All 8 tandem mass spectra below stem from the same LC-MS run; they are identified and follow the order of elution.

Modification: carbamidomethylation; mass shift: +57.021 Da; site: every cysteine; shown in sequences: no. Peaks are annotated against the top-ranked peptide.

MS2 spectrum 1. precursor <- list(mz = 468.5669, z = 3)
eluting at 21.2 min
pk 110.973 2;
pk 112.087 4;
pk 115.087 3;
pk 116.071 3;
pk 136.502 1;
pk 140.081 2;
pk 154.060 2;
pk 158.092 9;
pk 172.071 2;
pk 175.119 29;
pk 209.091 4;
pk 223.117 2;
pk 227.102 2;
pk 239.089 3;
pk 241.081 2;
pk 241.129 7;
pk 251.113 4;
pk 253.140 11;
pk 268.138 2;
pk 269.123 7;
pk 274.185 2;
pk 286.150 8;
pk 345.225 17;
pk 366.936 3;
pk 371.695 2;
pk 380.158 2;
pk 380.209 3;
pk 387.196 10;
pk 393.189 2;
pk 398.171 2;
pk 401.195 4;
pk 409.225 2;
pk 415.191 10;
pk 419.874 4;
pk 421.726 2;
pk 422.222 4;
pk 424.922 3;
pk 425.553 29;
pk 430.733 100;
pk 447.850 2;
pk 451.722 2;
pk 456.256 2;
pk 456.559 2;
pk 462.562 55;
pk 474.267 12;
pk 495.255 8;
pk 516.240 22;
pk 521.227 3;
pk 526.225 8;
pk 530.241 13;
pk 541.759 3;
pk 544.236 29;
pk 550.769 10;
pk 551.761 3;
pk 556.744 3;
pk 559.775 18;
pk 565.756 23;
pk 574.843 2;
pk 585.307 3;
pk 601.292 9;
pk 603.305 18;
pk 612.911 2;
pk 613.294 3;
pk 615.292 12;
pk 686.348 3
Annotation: 112.087 imm R-NH3; 158.092 y1-NH3; 175.119 y1; 268.138 b2-H2O; 269.123 b2-NH3; 274.185 y2; 286.150 b2; 345.225 y3; 371.695 y6-NH3^2; 380.209 y6^2; 387.196 a3; 398.171 b3-NH3; 401.195 b6^2; 415.191 b3; 421.726 y7-H2O^2; 422.222 y7-NH3^2; 425.553 y10^3; 430.733 y7^2; 456.256 y4-H2O; 462.562 prec-H2O^3; 474.267 y4; 495.255 y8^2; 516.240 a4; 526.225 b4-H2O; 530.241 b8^2; 544.236 b4; 550.769 y9-H2O^2; 559.775 y9^2; 565.756 b9^2; 603.305 y5; 615.292 b10^2
Peptide matches:
1. EREETREEAVR	confident, 99%
Order not fixed by the main ion series: none

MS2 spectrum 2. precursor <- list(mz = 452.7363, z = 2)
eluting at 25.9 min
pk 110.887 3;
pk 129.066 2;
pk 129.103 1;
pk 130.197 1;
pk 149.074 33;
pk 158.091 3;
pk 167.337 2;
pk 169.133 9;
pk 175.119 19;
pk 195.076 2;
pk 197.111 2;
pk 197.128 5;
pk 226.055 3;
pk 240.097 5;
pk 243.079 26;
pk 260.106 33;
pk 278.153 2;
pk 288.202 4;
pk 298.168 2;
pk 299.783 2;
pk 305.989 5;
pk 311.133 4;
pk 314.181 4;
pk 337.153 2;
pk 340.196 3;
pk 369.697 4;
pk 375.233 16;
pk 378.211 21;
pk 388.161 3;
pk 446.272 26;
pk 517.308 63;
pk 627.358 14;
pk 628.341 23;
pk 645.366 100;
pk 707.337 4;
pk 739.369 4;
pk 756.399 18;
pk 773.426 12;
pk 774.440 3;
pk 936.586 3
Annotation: 158.091 y1-NH3; 175.119 y1; 243.079 b2-NH3; 260.106 b2; 288.202 y2; 314.181 y6-H2O^2; 375.233 y3; 378.211 y7-H2O^2; 388.161 b3; 446.272 y4; 517.308 y5; 627.358 y6-H2O; 628.341 y6-NH3; 645.366 y6; 756.399 y7-NH3; 773.426 y7
Peptide matches:
1. MQQAASLR	confident, 99%
Order not fixed by the main ion series: none

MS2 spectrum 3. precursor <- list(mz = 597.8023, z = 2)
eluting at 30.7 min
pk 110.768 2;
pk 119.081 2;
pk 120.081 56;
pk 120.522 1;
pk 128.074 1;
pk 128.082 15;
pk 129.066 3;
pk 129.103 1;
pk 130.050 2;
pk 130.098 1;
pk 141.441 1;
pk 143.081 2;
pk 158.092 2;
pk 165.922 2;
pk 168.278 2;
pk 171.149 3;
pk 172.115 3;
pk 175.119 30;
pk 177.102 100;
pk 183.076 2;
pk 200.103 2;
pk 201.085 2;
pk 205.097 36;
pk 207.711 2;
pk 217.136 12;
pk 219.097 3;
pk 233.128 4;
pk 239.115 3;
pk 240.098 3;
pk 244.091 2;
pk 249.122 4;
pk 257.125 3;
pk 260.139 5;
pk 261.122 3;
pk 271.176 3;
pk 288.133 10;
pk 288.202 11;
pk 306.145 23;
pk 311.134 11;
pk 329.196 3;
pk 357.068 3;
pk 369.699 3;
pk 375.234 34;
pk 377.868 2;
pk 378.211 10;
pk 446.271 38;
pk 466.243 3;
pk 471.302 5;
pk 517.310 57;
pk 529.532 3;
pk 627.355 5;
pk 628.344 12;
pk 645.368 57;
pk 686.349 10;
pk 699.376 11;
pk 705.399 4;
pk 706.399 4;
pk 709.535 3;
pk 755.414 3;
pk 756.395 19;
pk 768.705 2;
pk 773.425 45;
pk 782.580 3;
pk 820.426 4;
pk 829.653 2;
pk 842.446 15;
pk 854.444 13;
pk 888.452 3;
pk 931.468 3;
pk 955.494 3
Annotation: 120.081 imm F; 143.081 internal-AA; 158.092 y1-NH3; 175.119 y1; 200.103 internal-QA; 257.125 internal-QQ; 271.176 y2-NH3; 288.202 y2; 375.234 y3; 378.211 y7-H2O^2; 446.271 y4; 517.310 y5; 627.355 y6-H2O; 628.344 y6-NH3; 645.368 y6; 755.414 y7-H2O; 756.395 y7-NH3; 773.425 y7
Peptide matches:
1. (ac)-FTMQQAASLR	confident, 99%
Order not fixed by the main ion series: F1-M3

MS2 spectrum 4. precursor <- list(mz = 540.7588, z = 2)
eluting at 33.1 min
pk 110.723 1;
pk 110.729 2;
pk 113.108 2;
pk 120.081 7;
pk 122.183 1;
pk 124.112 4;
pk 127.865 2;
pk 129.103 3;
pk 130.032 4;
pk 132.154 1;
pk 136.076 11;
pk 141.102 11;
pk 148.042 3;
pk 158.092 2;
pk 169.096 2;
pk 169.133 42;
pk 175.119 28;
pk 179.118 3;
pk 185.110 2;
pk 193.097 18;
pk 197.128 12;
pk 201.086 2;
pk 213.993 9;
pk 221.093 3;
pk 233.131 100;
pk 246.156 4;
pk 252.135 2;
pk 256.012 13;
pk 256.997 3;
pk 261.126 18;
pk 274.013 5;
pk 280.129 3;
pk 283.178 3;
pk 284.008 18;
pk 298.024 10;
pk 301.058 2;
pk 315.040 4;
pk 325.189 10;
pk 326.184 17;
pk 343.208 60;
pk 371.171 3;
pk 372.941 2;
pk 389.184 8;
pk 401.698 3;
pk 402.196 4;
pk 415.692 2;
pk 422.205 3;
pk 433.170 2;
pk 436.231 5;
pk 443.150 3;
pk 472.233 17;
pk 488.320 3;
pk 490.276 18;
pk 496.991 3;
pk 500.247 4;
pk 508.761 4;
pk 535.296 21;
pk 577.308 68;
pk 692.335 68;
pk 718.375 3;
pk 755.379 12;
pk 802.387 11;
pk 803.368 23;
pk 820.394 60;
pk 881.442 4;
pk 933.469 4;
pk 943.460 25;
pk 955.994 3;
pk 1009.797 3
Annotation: 120.081 imm F; 141.102 internal-PA-CO; 158.092 y1-NH3; 169.096 internal-PA; 175.119 y1; 197.128 b2-CH4SO; 233.131 a2; 246.156 y2; 261.126 b2; 325.189 b3-CH4SO; 326.184 y3-NH3; 343.208 y3; 371.171 b3-H2O; 389.184 b3; 401.698 y7-H2O^2; 490.276 y4; 508.761 prec-CH4SO^2; 577.308 y5; 692.335 y6; 802.387 y7-H2O; 803.368 y7-NH3; 820.394 y7; 933.469 y8
Peptide matches:
1. M(ox)LQDSFPAR	confident, 99%
Order not fixed by the main ion series: none

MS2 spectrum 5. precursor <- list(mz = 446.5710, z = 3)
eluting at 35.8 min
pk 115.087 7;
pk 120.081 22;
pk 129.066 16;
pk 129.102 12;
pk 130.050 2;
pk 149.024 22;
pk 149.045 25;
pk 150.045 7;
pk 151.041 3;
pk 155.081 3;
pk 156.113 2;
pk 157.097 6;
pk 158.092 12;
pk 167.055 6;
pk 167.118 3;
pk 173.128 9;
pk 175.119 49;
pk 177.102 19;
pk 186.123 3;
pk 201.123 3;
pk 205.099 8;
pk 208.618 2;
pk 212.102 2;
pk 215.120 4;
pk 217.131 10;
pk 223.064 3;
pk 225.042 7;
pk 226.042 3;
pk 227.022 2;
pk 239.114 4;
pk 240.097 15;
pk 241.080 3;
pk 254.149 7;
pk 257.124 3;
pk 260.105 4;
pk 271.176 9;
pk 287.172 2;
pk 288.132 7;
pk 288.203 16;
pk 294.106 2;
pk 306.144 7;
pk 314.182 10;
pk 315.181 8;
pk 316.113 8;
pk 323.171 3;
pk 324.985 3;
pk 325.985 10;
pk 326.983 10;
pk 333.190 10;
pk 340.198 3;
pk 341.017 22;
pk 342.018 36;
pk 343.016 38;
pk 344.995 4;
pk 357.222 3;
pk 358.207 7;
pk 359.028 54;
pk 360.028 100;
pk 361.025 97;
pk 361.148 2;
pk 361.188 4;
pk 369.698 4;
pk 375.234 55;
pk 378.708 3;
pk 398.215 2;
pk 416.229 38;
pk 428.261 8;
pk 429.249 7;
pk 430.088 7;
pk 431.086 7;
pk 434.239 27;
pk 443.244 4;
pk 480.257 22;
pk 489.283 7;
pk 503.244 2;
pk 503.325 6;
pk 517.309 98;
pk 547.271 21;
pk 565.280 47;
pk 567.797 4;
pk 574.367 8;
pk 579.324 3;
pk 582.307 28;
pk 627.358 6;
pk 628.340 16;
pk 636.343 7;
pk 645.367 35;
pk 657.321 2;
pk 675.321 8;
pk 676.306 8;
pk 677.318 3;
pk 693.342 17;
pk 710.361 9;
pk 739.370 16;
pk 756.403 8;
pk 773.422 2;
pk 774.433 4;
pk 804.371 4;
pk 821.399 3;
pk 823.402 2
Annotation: 120.081 imm F; 158.092 y1-NH3; 173.128 internal-SL-CO; 175.119 y1; 177.102 internal-GF-CO; 186.123 b2; 201.123 internal-SL; 205.099 internal-GF; 208.618 b4-H2O^2; 257.124 internal-QQ; 260.105 internal-MQ; 271.176 y2-NH3; 288.132 internal-GFT-H2O; 288.203 y2; 306.144 internal-GFT; 314.182 y6-H2O^2; 315.181 b3-H2O; 333.190 b3; 357.222 y3-H2O; 358.207 y3-NH3; 375.234 y3; 378.708 y7-NH3^2; 416.229 b4-H2O; 428.261 y4-H2O; 429.249 y4-NH3; 434.239 b4; 517.309 y5; 547.271 b5-H2O; 565.280 b5; 627.358 y6-H2O; 628.340 y6-NH3; 645.367 y6; 675.321 b6-H2O; 676.306 b6-NH3; 693.342 b6; 756.403 y7-NH3; 773.422 y7; 804.371 b7-NH3; 821.399 b7
Peptide matches:
1. KGFTMQQAASLR	confident, 99%
Order not fixed by the main ion series: K1-G2

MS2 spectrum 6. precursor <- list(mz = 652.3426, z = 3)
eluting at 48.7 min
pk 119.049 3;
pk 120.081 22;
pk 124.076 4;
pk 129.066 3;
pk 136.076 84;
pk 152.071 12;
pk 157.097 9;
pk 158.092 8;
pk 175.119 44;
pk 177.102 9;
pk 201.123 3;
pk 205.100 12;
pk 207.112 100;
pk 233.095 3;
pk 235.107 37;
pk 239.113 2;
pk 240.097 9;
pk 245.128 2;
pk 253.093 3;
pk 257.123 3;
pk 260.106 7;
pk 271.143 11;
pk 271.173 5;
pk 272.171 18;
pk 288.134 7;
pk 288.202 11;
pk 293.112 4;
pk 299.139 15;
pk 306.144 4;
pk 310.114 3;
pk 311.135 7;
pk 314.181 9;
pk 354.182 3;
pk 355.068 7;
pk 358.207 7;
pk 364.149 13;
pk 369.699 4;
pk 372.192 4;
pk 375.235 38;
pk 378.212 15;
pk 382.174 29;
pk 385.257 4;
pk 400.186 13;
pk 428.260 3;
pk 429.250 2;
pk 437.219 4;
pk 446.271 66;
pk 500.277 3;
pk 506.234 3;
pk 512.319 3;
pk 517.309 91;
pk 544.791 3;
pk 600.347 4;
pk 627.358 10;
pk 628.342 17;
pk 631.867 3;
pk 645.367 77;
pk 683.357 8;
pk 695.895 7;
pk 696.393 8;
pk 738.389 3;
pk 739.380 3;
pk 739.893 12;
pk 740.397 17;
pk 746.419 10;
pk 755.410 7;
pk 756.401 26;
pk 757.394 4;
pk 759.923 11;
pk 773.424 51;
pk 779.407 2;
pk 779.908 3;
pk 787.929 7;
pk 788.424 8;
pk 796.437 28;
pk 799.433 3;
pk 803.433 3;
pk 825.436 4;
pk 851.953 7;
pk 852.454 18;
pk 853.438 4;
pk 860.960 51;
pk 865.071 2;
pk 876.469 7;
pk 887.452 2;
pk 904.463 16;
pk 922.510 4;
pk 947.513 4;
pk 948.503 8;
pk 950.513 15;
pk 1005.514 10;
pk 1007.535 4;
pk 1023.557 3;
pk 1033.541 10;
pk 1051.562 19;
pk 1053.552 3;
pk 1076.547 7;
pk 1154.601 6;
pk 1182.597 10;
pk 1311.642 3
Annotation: 120.081 imm F; 158.092 y1-NH3; 175.119 y1; 201.123 internal-SL; 205.100 internal-TM-CO; 233.095 internal-TM; 257.123 internal-QQ; 260.106 internal-MQ; 271.173 y2-NH3; 288.134 internal-GFT-H2O; 288.202 y2; 306.144 internal-GFT; 314.181 y6-H2O^2; 358.207 y3-NH3; 375.235 y3; 378.212 y7-H2O^2; 428.260 y4-H2O; 429.250 y4-NH3; 446.271 y4; 500.277 y5-NH3; 517.309 y5; 627.358 y6-H2O; 628.342 y6-NH3; 645.367 y6; 755.410 y7-H2O; 756.401 y7-NH3; 773.424 y7; 803.433 b7; 904.463 y8; 1005.514 y9; 1033.541 b9-H2O; 1182.597 b10
Peptide matches:
1. IIEN(deam)FKGFTMQQAASLR	probable, 90%
Order not fixed by the main ion series: I1-G7

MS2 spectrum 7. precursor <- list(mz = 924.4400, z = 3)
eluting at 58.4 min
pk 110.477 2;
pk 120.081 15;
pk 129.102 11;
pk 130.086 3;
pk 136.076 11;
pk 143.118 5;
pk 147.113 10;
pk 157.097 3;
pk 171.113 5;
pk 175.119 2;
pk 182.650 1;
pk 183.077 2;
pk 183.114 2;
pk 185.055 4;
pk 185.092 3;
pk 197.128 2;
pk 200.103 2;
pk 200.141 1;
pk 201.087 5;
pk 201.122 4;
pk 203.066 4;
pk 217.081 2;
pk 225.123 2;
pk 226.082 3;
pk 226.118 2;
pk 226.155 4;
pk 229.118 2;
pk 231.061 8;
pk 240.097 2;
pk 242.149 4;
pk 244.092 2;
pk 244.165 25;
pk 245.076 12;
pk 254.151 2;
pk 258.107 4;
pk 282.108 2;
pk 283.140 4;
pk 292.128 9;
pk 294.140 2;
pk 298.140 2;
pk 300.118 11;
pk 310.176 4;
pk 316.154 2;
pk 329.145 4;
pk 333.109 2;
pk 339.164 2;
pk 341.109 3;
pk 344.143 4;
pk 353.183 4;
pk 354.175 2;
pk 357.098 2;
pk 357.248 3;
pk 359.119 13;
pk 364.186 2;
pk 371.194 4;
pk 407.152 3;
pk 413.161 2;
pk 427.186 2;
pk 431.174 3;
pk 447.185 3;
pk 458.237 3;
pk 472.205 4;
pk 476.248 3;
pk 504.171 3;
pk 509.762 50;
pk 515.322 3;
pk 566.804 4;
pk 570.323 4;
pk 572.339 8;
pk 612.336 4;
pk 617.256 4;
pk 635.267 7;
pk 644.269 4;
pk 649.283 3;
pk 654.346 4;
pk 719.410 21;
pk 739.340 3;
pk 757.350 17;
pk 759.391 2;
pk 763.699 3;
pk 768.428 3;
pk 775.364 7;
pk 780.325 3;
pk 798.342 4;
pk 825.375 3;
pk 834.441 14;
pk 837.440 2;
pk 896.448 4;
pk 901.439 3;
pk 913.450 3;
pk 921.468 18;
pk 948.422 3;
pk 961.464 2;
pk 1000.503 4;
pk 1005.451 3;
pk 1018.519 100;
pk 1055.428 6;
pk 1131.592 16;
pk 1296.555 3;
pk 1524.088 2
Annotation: 120.081 imm F; 129.102 y1-H2O; 130.086 y1-NH3; 136.076 imm Y; 147.113 y1; 157.097 internal-PS-CO; 183.114 internal-LS-H2O; 185.092 internal-PS; 201.122 internal-LS; 203.066 a2; 217.081 internal-DE-CO; 226.082 internal-EN-H2O; 226.155 y2-H2O; 229.118 internal-DL; 231.061 b2; 240.097 internal-QE-H2O; 244.092 internal-EN; 244.165 y2; 245.076 internal-DE; 258.107 internal-QE; 282.108 internal-PSD-H2O; 292.128 internal-YQ; 300.118 internal-PSD; 316.154 a3; 341.109 internal-DEN-H2O; 344.143 b3; 353.183 internal-QEI-H2O; 357.248 y3; 359.119 internal-DEN; 371.194 internal-QEI; 407.152 internal-SDFG; 413.161 b4-H2O; 431.174 b4; 447.185 internal-PSDF; 472.205 internal-IDEN; 509.762 y10^2; 515.322 y5; 572.339 y6; 617.256 b6-H2O; 635.267 b6; 719.410 y7; 780.325 b7-H2O; 834.441 y8; 921.468 y9; 1000.503 y10-H2O; 1018.519 y10; 1055.428 b9; 1131.592 y11
Peptide matches:
1. DDLSGFYQEIDENILPSDFGGTLPK isolated at M+1	probable, 90%
Order not fixed by the main ion series: G5-F6, Y7-E9, I10-I14, G21-T22

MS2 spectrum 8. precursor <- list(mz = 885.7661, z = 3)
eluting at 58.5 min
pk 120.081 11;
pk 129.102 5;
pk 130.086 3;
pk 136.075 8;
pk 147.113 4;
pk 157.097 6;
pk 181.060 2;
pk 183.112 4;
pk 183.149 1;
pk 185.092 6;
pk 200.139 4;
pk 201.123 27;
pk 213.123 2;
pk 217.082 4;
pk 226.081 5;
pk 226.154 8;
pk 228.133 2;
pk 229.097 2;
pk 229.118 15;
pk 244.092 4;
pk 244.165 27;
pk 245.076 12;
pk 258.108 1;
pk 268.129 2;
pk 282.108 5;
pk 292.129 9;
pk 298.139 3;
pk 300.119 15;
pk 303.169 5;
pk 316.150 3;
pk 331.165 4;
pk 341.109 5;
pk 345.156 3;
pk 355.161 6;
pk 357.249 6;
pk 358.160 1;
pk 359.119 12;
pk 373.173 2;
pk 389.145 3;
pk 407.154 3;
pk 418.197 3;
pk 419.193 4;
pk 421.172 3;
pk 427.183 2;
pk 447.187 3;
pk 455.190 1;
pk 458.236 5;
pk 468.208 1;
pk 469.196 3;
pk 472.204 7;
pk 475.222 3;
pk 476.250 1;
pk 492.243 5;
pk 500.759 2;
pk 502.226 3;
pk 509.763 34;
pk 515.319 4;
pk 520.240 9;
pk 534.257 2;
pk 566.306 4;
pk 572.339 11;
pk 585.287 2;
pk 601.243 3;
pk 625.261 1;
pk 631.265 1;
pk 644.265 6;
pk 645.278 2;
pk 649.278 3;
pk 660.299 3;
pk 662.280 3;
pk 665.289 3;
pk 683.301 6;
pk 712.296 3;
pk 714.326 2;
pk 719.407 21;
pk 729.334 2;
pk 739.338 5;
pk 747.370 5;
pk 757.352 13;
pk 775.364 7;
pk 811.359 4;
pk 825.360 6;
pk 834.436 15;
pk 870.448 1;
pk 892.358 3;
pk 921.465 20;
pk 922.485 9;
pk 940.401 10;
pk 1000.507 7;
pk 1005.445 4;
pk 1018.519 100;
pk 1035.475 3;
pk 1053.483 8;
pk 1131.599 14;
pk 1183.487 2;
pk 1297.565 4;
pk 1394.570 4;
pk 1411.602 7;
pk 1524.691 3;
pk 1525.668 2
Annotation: 120.081 imm F; 129.102 y1-H2O; 130.086 y1-NH3; 136.075 imm Y; 147.113 y1; 157.097 internal-PS-CO; 185.092 internal-PS; 200.139 internal-NI-CO; 201.123 a2; 217.082 internal-DE-CO; 226.081 internal-EN-H2O; 226.154 y2-H2O; 228.133 internal-NI; 229.118 b2; 244.092 internal-EN; 244.165 y2; 245.076 internal-DE; 258.108 internal-QE; 282.108 internal-PSD-H2O; 292.129 internal-YQ; 298.139 b3-H2O; 300.119 internal-PSD; 316.150 b3; 341.109 internal-DEN-H2O; 355.161 b4-H2O; 357.249 y3; 358.160 internal-EID; 359.119 internal-DEN; 373.173 b4; 407.154 internal-SDFG; 421.172 internal-YQE; 447.187 internal-PSDF; 455.190 internal-SGFY; 472.204 internal-IDEN; 492.243 a5; 500.759 y10-H2O^2; 502.226 b5-H2O; 509.763 y10^2; 515.319 y5; 520.240 b5; 534.257 internal-YQEI; 566.306 y11^2; 572.339 y6; 665.289 b6-H2O; 683.301 b6; 719.407 y7; 811.359 b7; 834.436 y8; 921.465 y9; 940.401 b8; 1000.507 y10-H2O; 1018.519 y10; 1035.475 b9-H2O; 1053.483 b9; 1131.599 y11; 1297.565 b11; 1394.570 b12-NH3; 1411.602 b12; 1524.691 b13
Peptide matches:
1. DLSGFYQEIDENILPSDFGGTLPK	confident, 99%
Order not fixed by the main ion series: D1-L2, D10-E11, G20-T21

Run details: The specimen is from Homo sapiens. Tandem mass spectra were obtained by HCD.